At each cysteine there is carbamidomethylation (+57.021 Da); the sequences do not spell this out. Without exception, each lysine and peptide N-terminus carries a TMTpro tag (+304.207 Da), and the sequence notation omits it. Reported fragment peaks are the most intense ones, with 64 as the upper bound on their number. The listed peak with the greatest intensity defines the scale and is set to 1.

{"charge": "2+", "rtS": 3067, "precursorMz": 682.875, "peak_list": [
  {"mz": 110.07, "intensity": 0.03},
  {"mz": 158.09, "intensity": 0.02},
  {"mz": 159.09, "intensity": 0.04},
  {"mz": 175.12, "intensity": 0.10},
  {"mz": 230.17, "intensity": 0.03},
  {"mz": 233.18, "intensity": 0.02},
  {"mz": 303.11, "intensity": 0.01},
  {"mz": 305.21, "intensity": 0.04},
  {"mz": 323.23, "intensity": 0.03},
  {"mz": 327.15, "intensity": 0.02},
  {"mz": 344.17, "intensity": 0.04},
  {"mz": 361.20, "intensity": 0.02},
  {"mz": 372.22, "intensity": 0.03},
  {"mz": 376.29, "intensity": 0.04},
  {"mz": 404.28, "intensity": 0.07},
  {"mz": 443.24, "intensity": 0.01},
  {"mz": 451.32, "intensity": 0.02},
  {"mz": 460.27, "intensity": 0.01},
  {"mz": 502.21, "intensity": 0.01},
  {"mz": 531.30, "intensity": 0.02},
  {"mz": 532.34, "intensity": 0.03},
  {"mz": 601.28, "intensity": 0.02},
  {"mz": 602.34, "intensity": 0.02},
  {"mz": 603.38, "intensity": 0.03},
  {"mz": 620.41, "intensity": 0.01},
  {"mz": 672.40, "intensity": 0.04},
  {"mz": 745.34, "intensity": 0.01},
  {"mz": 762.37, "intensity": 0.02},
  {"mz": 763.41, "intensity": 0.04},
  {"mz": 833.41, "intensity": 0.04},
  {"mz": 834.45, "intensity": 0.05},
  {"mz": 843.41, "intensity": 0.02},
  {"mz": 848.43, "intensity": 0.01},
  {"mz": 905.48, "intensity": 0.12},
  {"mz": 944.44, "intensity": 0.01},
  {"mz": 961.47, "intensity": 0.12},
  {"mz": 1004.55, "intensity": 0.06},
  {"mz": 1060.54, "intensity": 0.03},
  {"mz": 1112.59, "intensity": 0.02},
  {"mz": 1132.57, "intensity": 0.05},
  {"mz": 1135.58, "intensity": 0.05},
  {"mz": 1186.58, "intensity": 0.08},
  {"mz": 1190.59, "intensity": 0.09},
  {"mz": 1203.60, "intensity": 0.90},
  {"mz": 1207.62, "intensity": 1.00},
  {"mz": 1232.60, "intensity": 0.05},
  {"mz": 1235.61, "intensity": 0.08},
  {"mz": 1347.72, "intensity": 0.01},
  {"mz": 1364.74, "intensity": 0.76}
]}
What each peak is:
p	1364.74
y8	961.47
b6	905.48
y1	175.12
b1	404.28
b7	1004.55
b5	834.45
y7	833.41
b4	763.41
y2-17	344.17
W immonium	159.09
a1	376.29
cleaved tag	305.21
b2	532.34
b3	603.38
y6	762.37
y5	602.34
y2	361.20
y4	531.30
y1-17	158.09
internal ACA	303.11
y8-17	944.44
y6-17	745.34
y3	460.27
y3-17	443.24
Putative peptide: VQACAAVWR - confident
Modified residues: only the fixed ones | Chemical formula: C54[13C]7H98N16[15N]2O15S | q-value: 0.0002 | From protein: EARP and GARP complex-interacting protein 1 (Eipr1, Q5PPK9) | Organism: Rattus norvegicus | Measured neutral mass: 1363.735 Da | Order not fixed by the main ion series: none

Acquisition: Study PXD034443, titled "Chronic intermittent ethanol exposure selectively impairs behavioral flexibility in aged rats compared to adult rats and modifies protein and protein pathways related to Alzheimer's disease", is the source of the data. Sampled organism(s): Rattus norvegicus. The sample: material: hippocampus; time: aged (70 weeks old at start); tmt mix: ethanol gavage and water gavage rats; fraction: 7. Enzyme: trypsin. The mass spectrometer was Q Exactive HF.